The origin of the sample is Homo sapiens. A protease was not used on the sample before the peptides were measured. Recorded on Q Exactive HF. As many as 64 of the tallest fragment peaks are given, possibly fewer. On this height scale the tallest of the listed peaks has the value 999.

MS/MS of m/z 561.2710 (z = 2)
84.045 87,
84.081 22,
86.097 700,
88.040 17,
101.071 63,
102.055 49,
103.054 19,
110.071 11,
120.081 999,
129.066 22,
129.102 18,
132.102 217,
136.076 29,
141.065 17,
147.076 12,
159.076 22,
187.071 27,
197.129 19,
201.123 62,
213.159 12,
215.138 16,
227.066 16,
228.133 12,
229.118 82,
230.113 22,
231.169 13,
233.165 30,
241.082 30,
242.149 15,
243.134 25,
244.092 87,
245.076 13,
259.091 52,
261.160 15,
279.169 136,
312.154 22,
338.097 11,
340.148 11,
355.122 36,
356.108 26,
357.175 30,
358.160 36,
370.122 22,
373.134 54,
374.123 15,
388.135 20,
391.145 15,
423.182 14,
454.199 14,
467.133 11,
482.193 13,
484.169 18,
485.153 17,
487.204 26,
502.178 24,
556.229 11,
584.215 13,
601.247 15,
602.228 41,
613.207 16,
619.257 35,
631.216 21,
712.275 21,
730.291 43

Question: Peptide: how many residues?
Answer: The peptide has 9 residues.

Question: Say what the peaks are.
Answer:
132.10 y1 +L
279.17 y2 +F
229.12 b2 +VE
358.16 b3 +E
487.20 b4 +E
602.23 b5 +D
730.29 b6 +Q
261.16 y2-H2O
340.15 b3-H2O
584.22 b5-H2O
712.28 b6-H2O
201.12 a2
227.07 internal ED-H2O
241.08 internal EE-H2O
242.15 internal QI
244.09 internal DQ
245.08 internal ED
259.09 internal EE
355.12 internal EDQ-H2O
357.18 internal DQI
370.12 internal EEE-H2O
373.13 internal EDQ
388.14 internal EEE
502.18 internal EEDQ
84.05 immonium E-H2O
86.10 immonium L/I
88.04 immonium D
101.07 immonium Q
102.06 immonium E
120.08 immonium F

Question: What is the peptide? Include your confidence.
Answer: VEEEDQIFL (prob. 99%)